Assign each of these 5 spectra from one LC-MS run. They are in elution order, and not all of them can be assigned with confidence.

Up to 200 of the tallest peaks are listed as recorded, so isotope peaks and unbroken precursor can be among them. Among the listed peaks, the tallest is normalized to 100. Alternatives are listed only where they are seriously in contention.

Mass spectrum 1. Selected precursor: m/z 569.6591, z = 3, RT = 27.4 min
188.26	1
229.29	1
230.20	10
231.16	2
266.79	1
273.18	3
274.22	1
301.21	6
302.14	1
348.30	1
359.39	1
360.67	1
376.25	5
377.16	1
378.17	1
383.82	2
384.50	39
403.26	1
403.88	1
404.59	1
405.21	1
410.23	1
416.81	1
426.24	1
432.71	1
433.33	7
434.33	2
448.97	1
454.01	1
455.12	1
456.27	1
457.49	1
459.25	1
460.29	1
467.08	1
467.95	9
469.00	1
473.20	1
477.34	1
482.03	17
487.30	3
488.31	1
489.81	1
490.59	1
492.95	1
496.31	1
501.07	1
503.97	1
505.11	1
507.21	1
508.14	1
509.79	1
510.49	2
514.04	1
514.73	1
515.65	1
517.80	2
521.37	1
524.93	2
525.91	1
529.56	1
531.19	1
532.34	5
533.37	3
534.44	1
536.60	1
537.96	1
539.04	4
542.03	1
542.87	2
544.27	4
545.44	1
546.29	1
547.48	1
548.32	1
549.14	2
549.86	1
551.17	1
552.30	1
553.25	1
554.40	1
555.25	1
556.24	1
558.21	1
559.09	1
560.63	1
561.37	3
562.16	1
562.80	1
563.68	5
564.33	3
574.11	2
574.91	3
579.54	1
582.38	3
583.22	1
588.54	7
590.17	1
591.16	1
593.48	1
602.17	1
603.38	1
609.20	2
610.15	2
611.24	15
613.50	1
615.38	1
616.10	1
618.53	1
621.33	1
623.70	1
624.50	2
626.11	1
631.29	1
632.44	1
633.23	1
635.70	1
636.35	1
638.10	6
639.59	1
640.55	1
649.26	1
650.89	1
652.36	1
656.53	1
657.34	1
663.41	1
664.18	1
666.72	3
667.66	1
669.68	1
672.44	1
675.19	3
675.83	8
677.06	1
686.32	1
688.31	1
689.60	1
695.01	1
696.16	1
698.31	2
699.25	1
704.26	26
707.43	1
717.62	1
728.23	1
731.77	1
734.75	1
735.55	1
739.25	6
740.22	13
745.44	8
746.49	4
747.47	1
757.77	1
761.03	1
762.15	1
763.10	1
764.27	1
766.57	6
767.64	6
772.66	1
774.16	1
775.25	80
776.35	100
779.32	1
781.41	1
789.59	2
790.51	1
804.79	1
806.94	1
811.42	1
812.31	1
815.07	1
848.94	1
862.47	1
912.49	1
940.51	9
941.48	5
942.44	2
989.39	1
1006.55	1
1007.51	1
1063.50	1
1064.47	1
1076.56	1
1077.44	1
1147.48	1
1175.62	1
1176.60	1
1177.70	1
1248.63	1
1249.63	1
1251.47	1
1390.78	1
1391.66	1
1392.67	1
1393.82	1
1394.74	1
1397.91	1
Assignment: no reliable match

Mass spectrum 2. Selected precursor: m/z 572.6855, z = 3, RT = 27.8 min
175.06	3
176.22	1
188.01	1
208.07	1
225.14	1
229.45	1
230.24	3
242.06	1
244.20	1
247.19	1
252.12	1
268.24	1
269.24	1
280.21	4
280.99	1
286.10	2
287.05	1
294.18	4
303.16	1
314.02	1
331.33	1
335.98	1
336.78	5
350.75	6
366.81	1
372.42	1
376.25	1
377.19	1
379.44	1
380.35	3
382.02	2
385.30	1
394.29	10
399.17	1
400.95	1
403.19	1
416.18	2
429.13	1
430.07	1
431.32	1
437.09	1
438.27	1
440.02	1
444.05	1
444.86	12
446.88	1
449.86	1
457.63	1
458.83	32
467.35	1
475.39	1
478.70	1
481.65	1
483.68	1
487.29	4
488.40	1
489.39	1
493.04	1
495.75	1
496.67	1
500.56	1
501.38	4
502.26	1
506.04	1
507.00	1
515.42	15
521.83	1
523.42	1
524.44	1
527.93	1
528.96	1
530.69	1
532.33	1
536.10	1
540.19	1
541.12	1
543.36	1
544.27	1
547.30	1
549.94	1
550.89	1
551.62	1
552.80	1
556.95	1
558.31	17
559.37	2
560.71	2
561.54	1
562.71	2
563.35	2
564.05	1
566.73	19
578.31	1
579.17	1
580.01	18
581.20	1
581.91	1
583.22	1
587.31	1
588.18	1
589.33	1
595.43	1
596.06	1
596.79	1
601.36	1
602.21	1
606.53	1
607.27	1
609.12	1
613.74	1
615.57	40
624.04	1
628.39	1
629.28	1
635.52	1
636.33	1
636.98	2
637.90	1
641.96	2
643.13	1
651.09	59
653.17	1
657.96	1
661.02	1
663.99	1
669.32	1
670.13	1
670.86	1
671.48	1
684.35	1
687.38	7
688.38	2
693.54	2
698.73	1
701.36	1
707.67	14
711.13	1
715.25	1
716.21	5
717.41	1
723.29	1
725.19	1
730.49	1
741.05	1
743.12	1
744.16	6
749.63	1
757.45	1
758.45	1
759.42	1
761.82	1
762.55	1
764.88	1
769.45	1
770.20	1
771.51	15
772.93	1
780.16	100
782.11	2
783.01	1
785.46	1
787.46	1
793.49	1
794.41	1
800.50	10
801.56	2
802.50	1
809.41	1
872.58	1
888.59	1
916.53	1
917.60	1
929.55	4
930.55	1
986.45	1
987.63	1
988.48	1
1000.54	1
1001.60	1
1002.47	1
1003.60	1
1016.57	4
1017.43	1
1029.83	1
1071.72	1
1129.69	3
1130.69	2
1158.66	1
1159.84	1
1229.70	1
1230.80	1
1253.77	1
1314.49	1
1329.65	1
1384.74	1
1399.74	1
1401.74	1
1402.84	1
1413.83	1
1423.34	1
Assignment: [TMT6plex]-K[TMT6plex]LSELEAALQR
P(correct): 99%
Fragment ions:
- 175.06: y1
- 294.18: b1 2+
- 350.75: b2 2+
- 394.29: b3 2+
- 416.18: y3
- 458.83: b4 2+
- 487.29: y4
- 488.40: y4 M+1
- 515.42: b5 2+
- 558.31: y5
- 566.73: precursor-H2O 3+
- 580.01: b6 2+
- 615.57: b7 2+
- 651.09: b8 2+
- 687.38: y6
- 688.38: y6 M+1
- 707.67: b9 2+
- 771.51: b10 2+
- 800.50: y7
- 801.56: y7 M+1
- 929.55: y8
- 930.55: y8 M+1
- 1016.57: y9
- 1017.43: y9 M+1
- 1129.69: y10
- 1130.69: y10 M+1

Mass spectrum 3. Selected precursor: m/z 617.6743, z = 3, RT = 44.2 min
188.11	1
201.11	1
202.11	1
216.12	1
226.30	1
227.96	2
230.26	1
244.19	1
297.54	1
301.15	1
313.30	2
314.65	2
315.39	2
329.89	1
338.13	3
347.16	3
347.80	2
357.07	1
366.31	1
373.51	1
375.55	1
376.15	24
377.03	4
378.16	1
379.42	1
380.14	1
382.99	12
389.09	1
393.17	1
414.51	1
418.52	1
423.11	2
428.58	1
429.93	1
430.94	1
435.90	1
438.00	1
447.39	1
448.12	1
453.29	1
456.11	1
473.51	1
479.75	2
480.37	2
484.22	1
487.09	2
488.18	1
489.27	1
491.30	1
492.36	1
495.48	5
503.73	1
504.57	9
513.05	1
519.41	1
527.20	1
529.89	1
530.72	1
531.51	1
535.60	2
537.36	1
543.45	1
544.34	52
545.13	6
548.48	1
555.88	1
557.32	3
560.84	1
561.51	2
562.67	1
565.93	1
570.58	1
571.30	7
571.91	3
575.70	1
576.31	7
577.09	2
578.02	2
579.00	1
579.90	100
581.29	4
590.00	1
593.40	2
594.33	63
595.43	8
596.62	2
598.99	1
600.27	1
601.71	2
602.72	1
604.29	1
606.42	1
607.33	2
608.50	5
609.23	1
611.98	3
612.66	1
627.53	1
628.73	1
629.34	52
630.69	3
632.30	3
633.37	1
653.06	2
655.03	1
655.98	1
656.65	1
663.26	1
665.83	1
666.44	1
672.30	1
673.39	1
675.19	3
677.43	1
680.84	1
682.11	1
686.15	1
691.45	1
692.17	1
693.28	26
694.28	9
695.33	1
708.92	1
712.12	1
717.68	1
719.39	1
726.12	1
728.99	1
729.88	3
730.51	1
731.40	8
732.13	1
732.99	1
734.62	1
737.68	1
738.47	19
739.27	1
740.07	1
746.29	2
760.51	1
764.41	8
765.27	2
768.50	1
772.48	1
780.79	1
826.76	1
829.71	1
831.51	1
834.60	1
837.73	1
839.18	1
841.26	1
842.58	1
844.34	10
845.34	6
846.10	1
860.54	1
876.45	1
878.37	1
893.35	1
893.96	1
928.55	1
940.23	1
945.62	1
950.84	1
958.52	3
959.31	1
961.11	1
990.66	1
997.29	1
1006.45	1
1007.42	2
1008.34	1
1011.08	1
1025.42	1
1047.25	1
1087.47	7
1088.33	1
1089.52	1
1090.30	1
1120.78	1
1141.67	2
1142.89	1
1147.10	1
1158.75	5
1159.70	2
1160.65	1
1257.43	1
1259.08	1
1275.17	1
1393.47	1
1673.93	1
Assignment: [TMT6plex]-IC[Carbamidomethyl]EVINEAVW[Dioxidation]K[TMT6plex]
P(correct): 90%
Fragment ions:
- 315.39: a1
- 347.16: y3 2+
- 376.15: y1
- 377.03: y1 M+1
- 382.99: y4 2+
- 504.57: y6 2+
- 544.34: b7 2+
- 576.31: y2-H2O
- 579.90: b8 2+
- 594.33: y2
- 595.43: y2 M+1
- 611.98: precursor-H2O 3+
- 629.34: b9 2+
- 632.30: b3
- 633.37: b3 M+1
- 693.28: y3
- 694.28: y3 M+1
- 731.40: b4
- 738.47: b10 2+
- 764.41: y4
- 765.27: y4 M+1
- 844.34: b5
- 845.34: b5 M+1
- 958.52: b6
- 1087.47: b7
- 1088.33: b7 M+1
- 1158.75: b8
- 1159.70: b8 M+1

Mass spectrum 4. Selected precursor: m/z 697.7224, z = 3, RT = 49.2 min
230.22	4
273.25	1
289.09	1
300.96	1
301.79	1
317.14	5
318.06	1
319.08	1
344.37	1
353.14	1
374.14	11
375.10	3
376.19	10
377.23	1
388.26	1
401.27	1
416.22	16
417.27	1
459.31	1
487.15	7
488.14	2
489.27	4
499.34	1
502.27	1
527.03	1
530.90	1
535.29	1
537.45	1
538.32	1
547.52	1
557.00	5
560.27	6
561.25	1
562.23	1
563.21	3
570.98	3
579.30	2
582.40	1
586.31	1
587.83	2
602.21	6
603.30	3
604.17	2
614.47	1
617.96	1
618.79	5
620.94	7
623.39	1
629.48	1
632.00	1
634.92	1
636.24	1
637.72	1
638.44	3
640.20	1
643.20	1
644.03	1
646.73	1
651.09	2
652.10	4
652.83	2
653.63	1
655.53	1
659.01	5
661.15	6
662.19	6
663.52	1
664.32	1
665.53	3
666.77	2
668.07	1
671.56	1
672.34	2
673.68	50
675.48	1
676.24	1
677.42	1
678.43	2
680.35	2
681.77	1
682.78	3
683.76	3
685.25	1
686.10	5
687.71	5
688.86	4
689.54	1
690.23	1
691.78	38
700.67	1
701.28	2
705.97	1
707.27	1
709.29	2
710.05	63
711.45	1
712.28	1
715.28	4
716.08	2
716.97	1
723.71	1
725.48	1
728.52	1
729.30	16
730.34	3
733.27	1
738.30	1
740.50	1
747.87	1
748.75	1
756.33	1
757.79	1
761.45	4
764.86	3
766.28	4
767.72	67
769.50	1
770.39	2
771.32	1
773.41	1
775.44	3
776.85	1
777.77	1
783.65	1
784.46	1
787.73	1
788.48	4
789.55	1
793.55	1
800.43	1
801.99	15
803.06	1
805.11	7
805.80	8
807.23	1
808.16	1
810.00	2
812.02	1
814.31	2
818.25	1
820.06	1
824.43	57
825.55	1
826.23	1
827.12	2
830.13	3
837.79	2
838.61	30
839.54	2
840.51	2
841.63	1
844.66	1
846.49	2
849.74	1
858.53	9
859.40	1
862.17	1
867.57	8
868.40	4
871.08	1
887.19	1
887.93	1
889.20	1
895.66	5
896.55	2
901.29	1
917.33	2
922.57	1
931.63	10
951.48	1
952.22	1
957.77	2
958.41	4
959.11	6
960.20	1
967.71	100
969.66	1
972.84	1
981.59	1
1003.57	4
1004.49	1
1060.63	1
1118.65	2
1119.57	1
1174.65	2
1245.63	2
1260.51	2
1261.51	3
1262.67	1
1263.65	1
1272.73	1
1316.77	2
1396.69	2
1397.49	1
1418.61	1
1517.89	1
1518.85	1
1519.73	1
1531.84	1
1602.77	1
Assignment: [TMT6plex]-ADFVLAANSYDLAIK[TMT6plex], carrying a sodium ion in place of a proton (+21.982 Da) at an undetermined site
P(correct): 90%
Fragment ions:
- 376.19: y1
- 377.23: y1 M+1
- 416.22: b2
- 417.27: b2 M+1
- 489.27: y2
- 560.27: y3
- 561.25: y3 M+1
- 563.21: b3
- 659.01: y10 2+
- 673.68: y4
- 691.78: precursor-H2O 3+
- 710.05: b11 2+
- 715.28: y11 2+
- 764.86: y12 2+
- 766.28: b12 2+
- 775.44: b5
- 801.99: b13 2+
- 838.61: y13 2+
- 858.53: b14 2+
- 1174.65: y8
- 1245.63: y9

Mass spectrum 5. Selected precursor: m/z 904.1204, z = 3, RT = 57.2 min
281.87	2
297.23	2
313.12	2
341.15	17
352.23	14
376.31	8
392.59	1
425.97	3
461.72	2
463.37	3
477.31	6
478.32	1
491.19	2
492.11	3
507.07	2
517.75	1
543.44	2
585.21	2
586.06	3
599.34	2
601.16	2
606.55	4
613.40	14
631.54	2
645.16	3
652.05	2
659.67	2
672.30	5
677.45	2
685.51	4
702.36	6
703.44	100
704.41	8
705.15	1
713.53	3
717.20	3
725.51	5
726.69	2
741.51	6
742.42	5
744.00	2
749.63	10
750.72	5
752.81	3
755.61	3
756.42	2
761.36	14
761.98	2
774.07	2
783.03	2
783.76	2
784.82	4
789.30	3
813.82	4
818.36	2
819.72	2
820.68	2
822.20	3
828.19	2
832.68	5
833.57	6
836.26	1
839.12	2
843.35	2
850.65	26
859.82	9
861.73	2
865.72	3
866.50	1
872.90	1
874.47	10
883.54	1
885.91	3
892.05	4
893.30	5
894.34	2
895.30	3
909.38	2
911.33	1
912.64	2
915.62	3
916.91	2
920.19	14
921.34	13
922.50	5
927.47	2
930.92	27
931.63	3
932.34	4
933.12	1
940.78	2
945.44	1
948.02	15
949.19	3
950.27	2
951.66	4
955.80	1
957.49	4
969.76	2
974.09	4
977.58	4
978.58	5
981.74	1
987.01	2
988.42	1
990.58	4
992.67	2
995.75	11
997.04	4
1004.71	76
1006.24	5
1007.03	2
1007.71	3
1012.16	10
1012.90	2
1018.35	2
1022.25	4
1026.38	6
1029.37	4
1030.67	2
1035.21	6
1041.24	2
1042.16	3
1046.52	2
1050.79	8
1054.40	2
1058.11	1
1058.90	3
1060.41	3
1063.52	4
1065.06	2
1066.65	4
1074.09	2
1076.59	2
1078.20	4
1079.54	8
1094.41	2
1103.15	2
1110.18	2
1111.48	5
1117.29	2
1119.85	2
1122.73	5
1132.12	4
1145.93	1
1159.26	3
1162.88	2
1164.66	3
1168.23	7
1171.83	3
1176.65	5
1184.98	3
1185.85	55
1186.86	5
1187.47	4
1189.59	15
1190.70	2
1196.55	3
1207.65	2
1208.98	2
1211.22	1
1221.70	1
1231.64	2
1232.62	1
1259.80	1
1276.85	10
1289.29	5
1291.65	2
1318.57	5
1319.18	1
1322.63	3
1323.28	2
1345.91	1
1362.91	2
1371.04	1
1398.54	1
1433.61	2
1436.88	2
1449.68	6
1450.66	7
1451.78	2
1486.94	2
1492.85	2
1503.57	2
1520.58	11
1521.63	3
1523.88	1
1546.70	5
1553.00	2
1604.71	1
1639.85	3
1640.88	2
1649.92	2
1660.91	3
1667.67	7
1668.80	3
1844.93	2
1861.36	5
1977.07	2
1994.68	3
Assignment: NLIPFDQM[Oxidation]TIEDLNEAFPETK[TMT6plex]
P(correct): 99%
Fragment ions:
- 341.15: b3
- 352.23: y4 2+
- 376.31: y1
- 477.31: y2
- 478.32: y2 M+1
- 585.21: b5
- 703.44: y4
- 704.41: y4 M+1
- 761.36: y11 2+
- 850.65: y5
- 859.82: y13-H2O 2+ or y13-NH3 2+
- 930.92: b16 2+
- 957.49: b8-H2O
- 995.75: b17-H2O 2+
- 1004.71: b17 2+
- 1050.79: y7
- 1063.52: y16 2+
- 1164.66: y8
- 1185.85: y18 2+
- 1189.59: b10
- 1190.70: b10 M+1
- 1318.57: b11
- 1546.70: b13
- 1660.91: b14

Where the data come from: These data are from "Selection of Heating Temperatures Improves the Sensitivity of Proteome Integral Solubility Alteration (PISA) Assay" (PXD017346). The sample under study is from Homo sapiens. Sample details: material: cell line lysate. The protease used was trypsin. Measured on Orbitrap Fusion (CID). Low-resolution MS/MS; allow 0.5 m/z on fragment masses.